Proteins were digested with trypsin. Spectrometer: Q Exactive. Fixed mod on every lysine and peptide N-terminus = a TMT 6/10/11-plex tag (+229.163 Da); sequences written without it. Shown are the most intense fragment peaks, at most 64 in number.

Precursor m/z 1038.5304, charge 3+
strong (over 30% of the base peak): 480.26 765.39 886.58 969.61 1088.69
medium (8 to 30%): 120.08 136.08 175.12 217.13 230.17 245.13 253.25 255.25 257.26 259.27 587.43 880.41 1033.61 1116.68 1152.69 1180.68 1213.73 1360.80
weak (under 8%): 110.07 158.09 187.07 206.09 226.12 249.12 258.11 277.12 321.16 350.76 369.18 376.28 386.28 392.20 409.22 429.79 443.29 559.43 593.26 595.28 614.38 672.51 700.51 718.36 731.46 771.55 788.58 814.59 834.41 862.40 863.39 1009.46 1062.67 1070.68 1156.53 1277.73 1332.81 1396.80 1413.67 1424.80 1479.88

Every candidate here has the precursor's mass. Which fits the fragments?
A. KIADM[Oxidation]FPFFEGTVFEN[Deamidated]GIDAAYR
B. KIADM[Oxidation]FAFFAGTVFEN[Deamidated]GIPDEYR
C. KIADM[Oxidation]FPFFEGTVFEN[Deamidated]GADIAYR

Choice A, KIADM[Oxidation]FPFFEGTVFEN[Deamidated]GIDAAYR.

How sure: confident
Marked peaks: imm(F) (120.08); imm(Y) (136.08); y1-NH3 (158.09); y1 (175.12); internal-AD (187.07); internal-FP-CO (217.13); whole tag (230.17); internal-FP (245.13); internal-FE-CO (249.12); internal-DAA (258.11); internal-FE (277.12); y2-NH3 (321.16); b2^2 (350.76); b3^2 (386.28); y3-NH3 (392.20); y3 (409.22); y4 (480.26); a1 (559.43); b1 (587.43); y5 (595.28); a2 (672.51); b2 (700.51); y7 (765.39); b3 (771.55); y8-H2O (862.40); y8-NH3 (863.39); y8 (880.41); b4 (886.58); b5-CH4SO (969.61); y9 (1009.46); b5 (1033.61); b6-CH4SO (1116.68); a6 (1152.69); y10 (1156.53); b6 (1180.68); b7-CH4SO (1213.73); b7 (1277.73); b8-CH4SO (1360.80); a8 (1396.80); y13 (1413.67); b8 (1424.80)